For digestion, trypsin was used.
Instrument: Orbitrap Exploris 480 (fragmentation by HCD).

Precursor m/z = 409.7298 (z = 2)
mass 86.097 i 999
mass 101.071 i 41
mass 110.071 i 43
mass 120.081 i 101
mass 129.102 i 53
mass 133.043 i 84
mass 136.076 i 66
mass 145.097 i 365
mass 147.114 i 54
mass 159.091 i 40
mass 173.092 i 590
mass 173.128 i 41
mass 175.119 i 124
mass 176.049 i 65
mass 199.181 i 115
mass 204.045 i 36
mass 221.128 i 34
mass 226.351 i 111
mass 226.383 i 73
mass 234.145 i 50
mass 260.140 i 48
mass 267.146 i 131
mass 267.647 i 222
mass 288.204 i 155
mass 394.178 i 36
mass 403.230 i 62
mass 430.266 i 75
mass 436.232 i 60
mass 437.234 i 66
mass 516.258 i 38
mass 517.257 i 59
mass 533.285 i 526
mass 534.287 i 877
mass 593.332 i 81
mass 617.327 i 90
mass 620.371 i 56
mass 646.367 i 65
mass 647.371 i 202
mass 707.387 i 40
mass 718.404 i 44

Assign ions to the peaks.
[(175.119, "y1 +R"), (436.232, "y3 +FN"), (533.285, "y4 +P"), (267.146, "y4(2+)"), (646.367, "y5 +L"), (173.092, "b2 +TA"), (516.258, "y4-NH3"), (145.097, "a2"), (86.097, "immonium L/I"), (120.081, "immonium F")]

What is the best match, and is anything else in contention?
- TALPFNR [secure]

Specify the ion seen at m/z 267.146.
That peak, m/z 267.146, is y4(2+): the last 4 residues (PFNR), charge 2+.

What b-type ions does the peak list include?
b2.

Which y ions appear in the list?
y1, y3, y4 and y5.

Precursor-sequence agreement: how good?
Calculation gives m/z 409.7296, hence an error of +0.5 ppm.